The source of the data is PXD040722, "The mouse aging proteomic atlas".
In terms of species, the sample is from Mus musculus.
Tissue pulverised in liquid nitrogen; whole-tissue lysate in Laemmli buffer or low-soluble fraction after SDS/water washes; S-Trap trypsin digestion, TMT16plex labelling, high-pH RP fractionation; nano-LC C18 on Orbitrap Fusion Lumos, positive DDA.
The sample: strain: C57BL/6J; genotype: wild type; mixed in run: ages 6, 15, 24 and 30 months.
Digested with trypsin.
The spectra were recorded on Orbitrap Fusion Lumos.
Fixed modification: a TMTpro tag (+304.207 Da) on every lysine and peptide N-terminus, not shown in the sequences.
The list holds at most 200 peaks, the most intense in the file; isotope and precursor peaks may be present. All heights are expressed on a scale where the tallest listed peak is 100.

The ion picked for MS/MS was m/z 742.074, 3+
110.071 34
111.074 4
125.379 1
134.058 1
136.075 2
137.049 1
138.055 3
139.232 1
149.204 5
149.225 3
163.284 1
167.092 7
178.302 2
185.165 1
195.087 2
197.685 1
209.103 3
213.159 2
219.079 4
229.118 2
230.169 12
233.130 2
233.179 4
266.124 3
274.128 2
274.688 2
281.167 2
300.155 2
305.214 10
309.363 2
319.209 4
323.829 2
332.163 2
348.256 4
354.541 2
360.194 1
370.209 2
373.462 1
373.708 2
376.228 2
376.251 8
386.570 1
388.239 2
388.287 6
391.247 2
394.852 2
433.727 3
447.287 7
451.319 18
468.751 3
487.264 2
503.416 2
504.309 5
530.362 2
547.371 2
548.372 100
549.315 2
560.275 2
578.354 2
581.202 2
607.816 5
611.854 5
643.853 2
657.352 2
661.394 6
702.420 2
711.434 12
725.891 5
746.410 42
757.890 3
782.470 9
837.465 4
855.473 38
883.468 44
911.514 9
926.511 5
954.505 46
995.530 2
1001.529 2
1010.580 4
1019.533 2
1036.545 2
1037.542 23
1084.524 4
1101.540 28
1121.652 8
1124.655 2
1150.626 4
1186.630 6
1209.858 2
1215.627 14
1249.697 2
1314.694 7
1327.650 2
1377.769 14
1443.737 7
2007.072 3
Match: AAGGQGHAM(+15.99)IVEAYPK
Estimated probability: 99%
Formula: C86[13C]14H160N22[15N]4O28S
Intensity explained: 73%
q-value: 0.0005
Protein: Trifunctional enzyme subunit beta, mitochondrial (Hadhb, Q99JY0)
Species: Mus musculus
Cleavage: one end was not made by the enzyme
Fragment matches:
m/z 451.32: y1 +K
m/z 548.37: y2 +P
m/z 274.69: y2^2
m/z 711.43: y3 +Y
m/z 782.47: y4 +A
m/z 911.51: y5 +E
m/z 1010.58: y6 +V
m/z 376.25: b1 +A
m/z 447.29: b2 +A
m/z 504.31: b3 +G
m/z 746.41: b6 +GQG
m/z 883.47: b7 +H
m/z 954.51: b8 +A
m/z 1101.54: b9 +M(+15.99)
m/z 607.82: b10^2 +I
m/z 657.35: b11^2 +V
m/z 530.36: y2-H2O
m/z 433.73: b7-NH3^2
m/z 468.75: b8-H2O^2
m/z 1037.54: b9-CH4SO
m/z 1150.63: b10-CH4SO
m/z 1249.70: b11-CH4SO
m/z 348.26: a1
m/z 855.47: a7
m/z 926.51: a8
m/z 167.09: int(GH-CO)
m/z 185.17: int(IV-CO)
m/z 195.09: int(GH)
m/z 209.10: int(HA)
m/z 213.16: int(IV)
m/z 219.08: int(AM(+15.99))
m/z 229.12: int(VE)
m/z 266.12: int(GHA)
m/z 300.16: int(VEA)
m/z 332.16: int(AM(+15.99)I)
m/z 360.19: int(M(+15.99)IV)
m/z 110.07: H immonium
m/z 136.08: Y immonium
m/z 305.21: intact tag
m/z 111.07: H immonium 13C